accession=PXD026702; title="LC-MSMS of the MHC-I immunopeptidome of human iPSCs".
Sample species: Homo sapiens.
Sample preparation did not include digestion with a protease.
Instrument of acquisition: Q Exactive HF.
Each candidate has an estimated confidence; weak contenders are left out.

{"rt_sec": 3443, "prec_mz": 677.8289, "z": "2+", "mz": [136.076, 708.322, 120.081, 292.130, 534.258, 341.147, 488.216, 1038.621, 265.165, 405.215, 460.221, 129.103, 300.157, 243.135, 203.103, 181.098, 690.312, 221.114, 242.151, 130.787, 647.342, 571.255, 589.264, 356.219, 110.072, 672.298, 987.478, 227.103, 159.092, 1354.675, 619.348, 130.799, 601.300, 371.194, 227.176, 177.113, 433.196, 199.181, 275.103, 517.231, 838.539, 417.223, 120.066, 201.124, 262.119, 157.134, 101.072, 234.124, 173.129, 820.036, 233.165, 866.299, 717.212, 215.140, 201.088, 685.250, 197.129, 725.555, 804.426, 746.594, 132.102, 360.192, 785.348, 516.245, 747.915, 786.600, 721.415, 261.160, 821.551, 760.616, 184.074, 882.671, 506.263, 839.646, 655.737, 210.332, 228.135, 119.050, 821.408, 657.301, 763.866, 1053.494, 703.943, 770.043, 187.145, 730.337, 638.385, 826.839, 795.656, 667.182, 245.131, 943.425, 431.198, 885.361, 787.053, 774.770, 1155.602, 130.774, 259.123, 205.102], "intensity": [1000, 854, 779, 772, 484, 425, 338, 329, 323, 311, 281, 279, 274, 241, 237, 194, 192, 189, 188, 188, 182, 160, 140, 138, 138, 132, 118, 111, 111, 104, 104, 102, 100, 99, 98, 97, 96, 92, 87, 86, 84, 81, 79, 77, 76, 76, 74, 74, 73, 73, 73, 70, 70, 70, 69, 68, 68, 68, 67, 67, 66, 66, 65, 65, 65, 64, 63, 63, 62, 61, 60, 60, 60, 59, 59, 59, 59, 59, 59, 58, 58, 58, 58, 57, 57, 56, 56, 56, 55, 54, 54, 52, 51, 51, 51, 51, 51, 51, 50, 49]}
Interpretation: YQLEIPENFTT
Probability: 0.99
Chemical formula: C62H91N13O21
Theoretical neutral mass: 1353.6452 Da
Precursor mass error: -1.5 ppm
Intensity explained: 49%
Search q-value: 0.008
Peak assignments:
101.072 imm(Q)
120.066 y1
120.081 imm(F)
136.076 imm(Y)
203.103 y2-H2O
221.114 y2
275.103 b2-NH3
292.130 b2
341.147 internal PEN
356.219 internal LEI
371.194 internal QLE
405.215 b3
488.216 internal PENF
506.263 a4
516.245 b4-H2O
517.231 b4-NH3
534.258 b4
589.264 internal PENFT
619.348 a5
647.342 b5
690.312 y6-H2O
708.322 y6
821.408 y7
987.478 b8